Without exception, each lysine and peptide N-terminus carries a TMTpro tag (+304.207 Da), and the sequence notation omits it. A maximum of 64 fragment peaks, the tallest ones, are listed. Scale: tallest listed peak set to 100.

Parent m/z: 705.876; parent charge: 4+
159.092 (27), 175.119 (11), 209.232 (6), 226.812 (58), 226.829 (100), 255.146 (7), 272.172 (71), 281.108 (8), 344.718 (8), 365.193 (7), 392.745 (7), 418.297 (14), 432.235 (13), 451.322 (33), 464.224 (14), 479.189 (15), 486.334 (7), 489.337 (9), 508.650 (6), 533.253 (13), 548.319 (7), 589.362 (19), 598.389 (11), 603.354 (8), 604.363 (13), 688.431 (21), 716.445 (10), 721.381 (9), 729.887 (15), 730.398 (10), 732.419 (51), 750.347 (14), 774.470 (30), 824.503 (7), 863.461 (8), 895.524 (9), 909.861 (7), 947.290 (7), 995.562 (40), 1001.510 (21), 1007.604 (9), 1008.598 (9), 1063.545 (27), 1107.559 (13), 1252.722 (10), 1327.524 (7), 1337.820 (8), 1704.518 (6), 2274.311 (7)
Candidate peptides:
1) IADQMAEWLPASHAPNWFK (prob. 99%)
Cleavages seen: 10 of 18; Protein match: Hypothetical Membrane Spanning Protein (Bd0592, Q6MQ88); Location: 47-65; Protein's organism: Bdellovibrio bacteriovorus
Assignments:
159.092 27 W immonium
175.119 11 ?
209.232 6 ?
226.812 58 ?
226.829 100 ?
255.146 7 ?
272.172 71 ?
281.108 8 ?
344.718 8 ?
365.193 7 ?
392.745 7 ?
418.297 14 b1
432.235 13 ?
451.322 33 y1
464.224 14 int(PASHA)
479.189 15 ?
486.334 7 ?
489.337 9 b2
508.650 6 ?
533.253 13 ?
548.319 7 ?
589.362 19 ?
598.389 11 y2
603.354 8 ?
604.363 13 b3
688.431 21 ?
716.445 10 ?
721.381 9 y10-NH3²⁺
729.887 15 y10²⁺
730.398 10 ?
732.419 51 b4
750.347 14 ?
774.470 30 ?
824.503 7 ?
863.461 8 b5
895.524 9 ?
909.861 7 ?
947.290 7 ?
995.562 40 y5
1001.510 21 ?
1007.604 9 ?
1008.598 9 ?
1063.545 27 b7
1107.559 13 ?
1252.722 10 ?
1327.524 7 ?
1337.820 8 ?
1704.518 6 ?
2274.311 7 ?

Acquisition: The sample is from Bdellovibrio bacteriovorus HD100. Recorded for this sample: strain: HD100 and K-12 MG1655; material: cell pellet; genotype: wild type; medium: Ca/HEPES buffer. Protease: trypsin. Instrument for these spectra: Orbitrap Fusion Lumos.